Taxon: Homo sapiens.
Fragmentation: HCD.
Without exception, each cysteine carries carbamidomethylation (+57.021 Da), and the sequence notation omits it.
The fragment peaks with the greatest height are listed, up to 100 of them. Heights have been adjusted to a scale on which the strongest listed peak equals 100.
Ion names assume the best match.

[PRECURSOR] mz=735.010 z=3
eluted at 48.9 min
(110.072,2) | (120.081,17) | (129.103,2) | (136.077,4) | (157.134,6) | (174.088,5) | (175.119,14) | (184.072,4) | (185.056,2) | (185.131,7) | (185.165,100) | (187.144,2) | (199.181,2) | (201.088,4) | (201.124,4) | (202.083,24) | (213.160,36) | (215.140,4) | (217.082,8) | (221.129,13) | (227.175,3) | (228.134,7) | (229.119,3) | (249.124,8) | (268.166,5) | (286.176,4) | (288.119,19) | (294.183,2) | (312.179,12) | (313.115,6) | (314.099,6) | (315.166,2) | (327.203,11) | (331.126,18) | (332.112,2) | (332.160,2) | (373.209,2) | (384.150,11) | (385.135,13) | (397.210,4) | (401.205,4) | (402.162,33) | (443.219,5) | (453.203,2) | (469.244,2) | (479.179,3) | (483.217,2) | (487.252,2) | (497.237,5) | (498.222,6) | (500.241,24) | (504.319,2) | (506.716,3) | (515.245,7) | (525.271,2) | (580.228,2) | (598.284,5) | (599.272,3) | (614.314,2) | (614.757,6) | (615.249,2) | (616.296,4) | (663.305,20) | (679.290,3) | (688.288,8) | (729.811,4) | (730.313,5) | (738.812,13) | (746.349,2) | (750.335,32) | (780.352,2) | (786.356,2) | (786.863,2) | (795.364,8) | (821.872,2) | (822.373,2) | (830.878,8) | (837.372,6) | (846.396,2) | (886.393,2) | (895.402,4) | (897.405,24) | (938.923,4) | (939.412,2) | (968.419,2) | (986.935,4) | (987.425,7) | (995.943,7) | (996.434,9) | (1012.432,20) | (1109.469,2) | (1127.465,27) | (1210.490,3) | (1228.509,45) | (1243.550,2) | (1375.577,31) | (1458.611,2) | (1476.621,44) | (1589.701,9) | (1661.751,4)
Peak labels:
  110.07 immonium H
  120.08 immonium F
  136.08 immonium Y
  157.13 int. AI-CO
  174.09 int. NS-CO
  175.12 y1
  184.07 int. NS-H2O
  185.13 int. AI
  185.17 a2
  187.14 int. IT-CO
  201.09 int. EA
  202.08 int. NS
  213.16 b2
  215.14 int. IT
  217.08 int. SE
  221.13 int. TF-CO
  228.13 int. IN
  249.12 int. TF
  268.17 int. AIT-H2O
  286.18 int. AIT
  288.12 int. SEA
  312.18 y2
  313.12 int. NSE-H2O
  314.10 int. TDD-H2O
  315.17 int. INS
  327.20 b3
  331.13 int. NSE
  332.11 int. TDD
  332.16 y5^2
  397.21 b4-NH3
  401.21 int. SEAI
  402.16 int. NSEA
  443.22 y3
  479.18 int. FTDD
  483.22 y4-NH3
  500.24 y4
  506.72 y8^2
  525.27 b5-H2O
  614.31 b6
  614.76 y10^2
  663.31 y5
  679.29 y11-H2O^2
  688.29 y11^2
  729.81 y12-H2O^2
  730.31 y12-H2O^2+i
  738.81 y12^2
  750.34 y6
  786.36 y13-H2O^2
  786.86 y13-H2O^2+i
  795.36 y13^2
  821.87 y14-H2O^2
  822.37 y14-H2O^2+i
  830.88 y14^2
  886.39 y15-H2O^2
  895.40 y15^2
  897.41 y7
  938.92 y16^2
  986.94 y17-H2O^2
  987.43 y17-NH3^2
  995.94 y17^2
  1012.43 y8
  1127.47 y9
  1210.49 y10-H2O
  1228.51 y10
  1375.58 y11
  1458.61 y12-H2O
  1476.62 y12
  1589.70 y13
Potential peptides: {"VINSEAITFTDDFSYGMHR": "very high"}
PTMs: none
Calculated monoisotopic mass: 2202.0052 Da
Bond coverage: 17 of 18
Protein's organism: Homo sapiens
Precursor neutral mass: 2202.008 Da